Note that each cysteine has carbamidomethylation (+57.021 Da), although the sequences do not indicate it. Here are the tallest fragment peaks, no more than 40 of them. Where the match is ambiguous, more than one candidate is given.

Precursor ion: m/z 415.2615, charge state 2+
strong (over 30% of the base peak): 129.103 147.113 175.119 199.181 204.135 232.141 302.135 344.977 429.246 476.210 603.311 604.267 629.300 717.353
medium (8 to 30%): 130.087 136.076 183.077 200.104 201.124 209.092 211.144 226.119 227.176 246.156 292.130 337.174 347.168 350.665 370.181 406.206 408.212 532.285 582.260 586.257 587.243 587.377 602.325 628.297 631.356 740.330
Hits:
  NKVDLIK 90%
Elemental formula: C37H68N10O11
Calculated monoisotopic mass: 828.5069 Da
Precursor error: +1.9 ppm
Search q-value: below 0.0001
Precursor neutral mass: 828.508 Da
Fragment ions: y1-H2O at 129.10, y1-NH3 at 130.09, y1 at 147.11, b2-NH3 at 226.12, y5 at 587.38

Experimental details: Organism(s): Moorella thermoacetica ATCC 39073. Sample conditions: strain: ATCC 39073. Proteins were proteolysed with trypsin. Note that the data were acquired on Orbitrap Fusion Lumos with HCD fragmentation.